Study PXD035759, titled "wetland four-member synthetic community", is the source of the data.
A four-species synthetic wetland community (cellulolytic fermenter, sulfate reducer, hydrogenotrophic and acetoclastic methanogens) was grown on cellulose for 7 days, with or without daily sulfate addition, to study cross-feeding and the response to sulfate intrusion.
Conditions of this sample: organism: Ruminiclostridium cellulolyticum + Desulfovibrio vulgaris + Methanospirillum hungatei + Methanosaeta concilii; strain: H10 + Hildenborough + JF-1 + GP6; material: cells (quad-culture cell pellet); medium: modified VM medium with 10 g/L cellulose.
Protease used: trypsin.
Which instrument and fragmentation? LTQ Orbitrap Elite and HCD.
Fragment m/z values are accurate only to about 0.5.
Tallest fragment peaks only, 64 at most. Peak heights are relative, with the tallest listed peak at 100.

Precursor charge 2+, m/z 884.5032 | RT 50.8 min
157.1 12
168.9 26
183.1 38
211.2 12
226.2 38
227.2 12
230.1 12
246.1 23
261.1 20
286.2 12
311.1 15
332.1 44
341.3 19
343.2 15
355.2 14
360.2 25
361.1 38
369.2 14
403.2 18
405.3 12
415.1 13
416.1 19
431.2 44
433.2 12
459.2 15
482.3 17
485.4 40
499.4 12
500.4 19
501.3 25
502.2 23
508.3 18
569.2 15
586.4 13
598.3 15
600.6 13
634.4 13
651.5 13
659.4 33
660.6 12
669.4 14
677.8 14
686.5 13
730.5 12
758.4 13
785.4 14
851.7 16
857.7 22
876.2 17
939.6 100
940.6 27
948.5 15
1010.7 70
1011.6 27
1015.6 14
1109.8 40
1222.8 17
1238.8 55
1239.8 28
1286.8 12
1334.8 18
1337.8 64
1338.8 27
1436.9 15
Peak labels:
500.4 y4
939.6 y8
1010.7 y9
1109.8 y10
1238.8 y11
1337.8 y12
669.4 y12++
1436.9 y13
332.1 b3
431.2 b4
659.4 b6
758.4 b7
157.1 y1-H2O
403.2 a4
730.5 a7
660.6 b6 isotope
940.6 y8 isotope
1011.6 y9 isotope
1239.8 y11 isotope
1338.8 y12 isotope
Best match: APYVVEVAPNVEVLLR
Confidence in the match: almost certain, 99%
Modifications: none
Molecular formula: C82H134N20O23
Calculated mass: 1766.9931 Da
Mass error: -0.7 ppm
Explained intensity: 46%
Protein match: Pyridoxal 5'-phosphate synthase subunit PdxT (pdxT, B8I364)
Protein's organism: Ruminiclostridium cellulolyticum